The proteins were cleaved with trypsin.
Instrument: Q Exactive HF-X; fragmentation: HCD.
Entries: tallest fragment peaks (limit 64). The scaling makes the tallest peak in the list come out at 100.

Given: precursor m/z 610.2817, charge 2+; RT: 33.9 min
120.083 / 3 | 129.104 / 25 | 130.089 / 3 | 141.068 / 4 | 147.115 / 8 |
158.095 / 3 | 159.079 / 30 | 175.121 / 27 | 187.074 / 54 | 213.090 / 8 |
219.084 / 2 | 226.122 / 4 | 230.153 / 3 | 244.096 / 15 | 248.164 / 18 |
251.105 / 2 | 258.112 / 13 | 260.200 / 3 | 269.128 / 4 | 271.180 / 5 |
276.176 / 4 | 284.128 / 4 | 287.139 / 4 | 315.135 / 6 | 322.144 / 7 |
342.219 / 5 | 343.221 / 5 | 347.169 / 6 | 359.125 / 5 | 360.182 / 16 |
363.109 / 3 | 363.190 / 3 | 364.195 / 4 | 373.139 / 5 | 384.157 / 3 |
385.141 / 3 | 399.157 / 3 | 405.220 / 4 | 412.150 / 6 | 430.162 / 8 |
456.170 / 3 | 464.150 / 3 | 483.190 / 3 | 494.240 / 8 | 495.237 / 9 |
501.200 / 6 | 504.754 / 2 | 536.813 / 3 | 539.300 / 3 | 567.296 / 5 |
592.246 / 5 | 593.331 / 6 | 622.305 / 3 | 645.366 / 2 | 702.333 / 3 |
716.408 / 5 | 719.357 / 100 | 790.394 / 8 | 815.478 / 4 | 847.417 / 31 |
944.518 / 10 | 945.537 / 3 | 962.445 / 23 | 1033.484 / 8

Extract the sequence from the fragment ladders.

Taking the precursor at m/z 610.2817 with its charge of 2+, we get a neutral mass of 1218.549 Da.

y ions, from the C-terminus, starting at water plus a proton (19.018):
y1 175.121: +156.103 = R
y3 347.169: +172.048 = a mass that would fit D + G
y4 494.240: +147.071 = F
y5 622.305: +128.065 = Q
y6 719.357: +97.052 = P
y7 790.394: +71.037 = A
y8 847.417: +57.023 = G
y9 962.445: +115.028 = D
y10 1033.484: +71.039 = A
Subtract the last y ion from the whole peptide (MH+): 186.07 = a mass that would fit W, or A + D, or E + G

Beginning at a proton (1.007), read the b ions from the N-terminus:
b ion 187.074: +186.067 = a mass that would fit W, or A + D, or E + G
b ion 258.112: +71.038 = A
b ion 373.139: +115.027 = D
b ion 430.162: +57.023 = G
b ion 501.200: +71.038 = A

Sequence with mass gaps: <186.067>ADGAPQF<172.048>R.

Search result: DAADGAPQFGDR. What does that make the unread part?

186.067 = DA (calculated 186.064)
172.048 = GD (calculated 172.048)
The whole peptide comes to 1218.527 Da, against 1218.549 measured.

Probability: 99%
Ion assignments:
175.12: y1+
347.17: y3+
494.24: y4+
622.31: y5+
719.36: y6+
360.18: y6++
790.39: y7+
847.42: y8+
962.45: y9+
1033.48: y10+
187.07: b2+
258.11: b3+
373.14: b4+
430.16: b5+
501.20: b6+
158.10: y1-NH3+
702.33: y6-NH3+
412.15: b5-H2O+
483.19: b6-H2O+
159.08: a2+
226.12: internal-PQ
244.10: internal-ADG
315.14: internal-AADG
120.08: immonium F
Probable co-eluting peptide: FKEVAAAQDIK, 2+, precursor 610.35. Ions: y1+ 147.12, y2+ 260.20, b2+ 276.18, b3+ 405.22, y6+ 645.37, y7+ 716.41, y8+ 815.48, y9+ 944.52